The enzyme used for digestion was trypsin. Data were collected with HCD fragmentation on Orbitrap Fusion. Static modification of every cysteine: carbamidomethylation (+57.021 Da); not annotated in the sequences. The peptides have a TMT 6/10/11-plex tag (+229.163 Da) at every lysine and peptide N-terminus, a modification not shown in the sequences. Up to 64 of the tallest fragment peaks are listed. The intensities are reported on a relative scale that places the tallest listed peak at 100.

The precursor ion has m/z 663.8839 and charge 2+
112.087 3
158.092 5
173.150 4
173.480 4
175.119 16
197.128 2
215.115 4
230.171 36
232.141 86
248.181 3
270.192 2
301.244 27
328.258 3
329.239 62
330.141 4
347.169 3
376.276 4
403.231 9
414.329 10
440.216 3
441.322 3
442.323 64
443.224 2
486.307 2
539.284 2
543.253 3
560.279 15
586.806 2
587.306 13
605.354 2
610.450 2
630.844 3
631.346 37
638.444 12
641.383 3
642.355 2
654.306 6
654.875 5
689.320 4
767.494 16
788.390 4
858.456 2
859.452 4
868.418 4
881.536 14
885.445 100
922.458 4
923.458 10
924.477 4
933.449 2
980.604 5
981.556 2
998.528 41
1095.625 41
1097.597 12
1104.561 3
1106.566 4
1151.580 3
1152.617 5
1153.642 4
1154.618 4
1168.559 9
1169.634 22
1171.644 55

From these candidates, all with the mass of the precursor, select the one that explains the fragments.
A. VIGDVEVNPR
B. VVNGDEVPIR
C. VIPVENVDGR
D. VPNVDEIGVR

Best fit: C

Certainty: 99%
What each peak is: {"112.087": "imm(R-NH3)", "158.092": "y_1-NH3", "175.119": "y_1", "197.128": "PV internal", "215.115": "y_2-NH3", "230.171": "intact tag", "232.141": "y_2", "301.244": "a_1", "329.239": "b_1", "330.141": "y_3-NH3", "347.169": "y_3", "414.329": "a_2", "440.216": "PVEN internal", "442.323": "b_2", "443.224": "y_8++", "539.284": "PVENV internal", "543.253": "y_5-NH3", "560.279": "y_5", "610.450": "a_4", "638.444": "b_4", "654.306": "PVENVD internal", "654.875": "prec-H2O++", "689.320": "y_6", "767.494": "b_5", "788.390": "y_7", "868.418": "y_8-NH3", "881.536": "b_6", "885.445": "y_8", "980.604": "b_7", "998.528": "y_9", "1095.625": "b_8"}